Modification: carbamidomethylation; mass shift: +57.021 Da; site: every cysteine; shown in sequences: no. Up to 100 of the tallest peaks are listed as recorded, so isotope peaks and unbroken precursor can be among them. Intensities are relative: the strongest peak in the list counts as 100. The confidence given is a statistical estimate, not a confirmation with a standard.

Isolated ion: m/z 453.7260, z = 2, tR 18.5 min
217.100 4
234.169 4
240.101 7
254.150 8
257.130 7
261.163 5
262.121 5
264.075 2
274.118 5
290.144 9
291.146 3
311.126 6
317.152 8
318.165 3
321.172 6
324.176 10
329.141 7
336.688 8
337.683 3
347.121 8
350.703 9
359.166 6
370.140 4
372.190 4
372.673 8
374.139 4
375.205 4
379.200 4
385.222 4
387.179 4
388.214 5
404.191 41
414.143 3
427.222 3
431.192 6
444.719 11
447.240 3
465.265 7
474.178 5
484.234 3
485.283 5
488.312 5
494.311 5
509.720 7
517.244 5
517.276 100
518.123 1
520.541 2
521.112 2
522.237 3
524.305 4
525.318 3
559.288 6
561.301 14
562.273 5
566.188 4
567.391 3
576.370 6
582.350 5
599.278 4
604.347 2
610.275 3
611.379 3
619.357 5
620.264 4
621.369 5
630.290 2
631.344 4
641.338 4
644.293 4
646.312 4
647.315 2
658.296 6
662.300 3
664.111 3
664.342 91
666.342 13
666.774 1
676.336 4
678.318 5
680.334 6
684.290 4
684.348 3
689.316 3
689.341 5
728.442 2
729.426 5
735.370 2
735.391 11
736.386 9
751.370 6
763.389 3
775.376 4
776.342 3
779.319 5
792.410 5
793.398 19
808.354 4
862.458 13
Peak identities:
ion	m/z
y2	290.144
y3	404.191
y4	517.276
y5	664.342
y6	735.370
y7	792.410
y7-NH3	775.376
precursor-H2O^2+	444.719
int(FLN)	375.205
y2 13C	291.146
Proposed peptide: GGGAFLNDR
P(correct): 99%
Monoisotopic mass: 905.4355 Da | Mass error: +2.1 ppm | Explained intensity: 37% | Protein's organism: Brucella abortus | Order not fixed by the main ion series: D8-R9

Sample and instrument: The biological source of the sample is Brucella abortus. The sample: material: cell lysate; extract: Strep-tag affinity pull-down of MpcA (MagStrep XT beads). For digestion, trypsin was used. The data come from timsTOF Pro.